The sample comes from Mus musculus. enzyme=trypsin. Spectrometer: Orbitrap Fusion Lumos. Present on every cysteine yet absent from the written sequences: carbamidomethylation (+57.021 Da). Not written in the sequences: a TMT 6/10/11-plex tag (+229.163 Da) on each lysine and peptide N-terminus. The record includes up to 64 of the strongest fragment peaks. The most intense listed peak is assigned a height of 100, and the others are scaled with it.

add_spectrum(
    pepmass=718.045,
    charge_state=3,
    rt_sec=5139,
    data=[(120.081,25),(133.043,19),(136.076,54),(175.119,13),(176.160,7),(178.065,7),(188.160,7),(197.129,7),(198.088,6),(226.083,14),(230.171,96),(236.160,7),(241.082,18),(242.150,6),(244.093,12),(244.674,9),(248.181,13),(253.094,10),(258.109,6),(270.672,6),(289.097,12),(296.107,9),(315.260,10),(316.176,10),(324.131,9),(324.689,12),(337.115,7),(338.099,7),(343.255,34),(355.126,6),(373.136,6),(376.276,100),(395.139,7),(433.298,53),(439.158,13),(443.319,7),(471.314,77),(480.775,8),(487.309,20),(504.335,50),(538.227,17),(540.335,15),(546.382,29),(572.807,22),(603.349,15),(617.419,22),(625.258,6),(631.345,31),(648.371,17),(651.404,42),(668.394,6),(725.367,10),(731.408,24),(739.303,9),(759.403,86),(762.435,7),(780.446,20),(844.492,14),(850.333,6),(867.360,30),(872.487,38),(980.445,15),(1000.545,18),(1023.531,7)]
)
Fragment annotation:
| m/z | ion |
|---|---|
| 376.276 | y1+ |
| 504.335 | y2+ |
| 651.404 | y3+ |
| 780.446 | y4+ |
| 1023.531 | y6+ |
| 343.255 | b1+ |
| 471.314 | b2+ |
| 631.345 | b3+ |
| 759.403 | b4+ |
| 872.487 | b5+ |
| 1000.545 | b6+ |
| 487.309 | y2-NH3+ |
| 762.435 | y4-H2O+ |
| 315.260 | a1+ |
| 443.319 | a2+ |
| 603.349 | a3+ |
| 731.408 | a4+ |
| 844.492 | a5+ |
| 226.083 | EN-H2O internal |
| 242.150 | QL internal |
| 244.093 | EN internal |
| 258.109 | QE internal |
| 289.097 | QC internal |
| 355.126 | ENE-H2O internal |
| 373.136 | ENE internal |
| 120.081 | imm F |
| 133.043 | imm C(cam) |
| 230.171 | whole tag |
Possible peptides:
1) LQCQLQENEEFQK: 99%
Mods: only the fixed ones | Formula: C87[13C]8H152N22[15N]2O30S | Calculated mass: 2151.1036 Da | Share of listed intensity explained: 61% | Protein match: Microtubule-actin cross-linking factor 1, isoforms 1/2/3/4 (Macf1, Q9QXZ0) | Position in protein: 4793-4805 | Organism: Mus musculus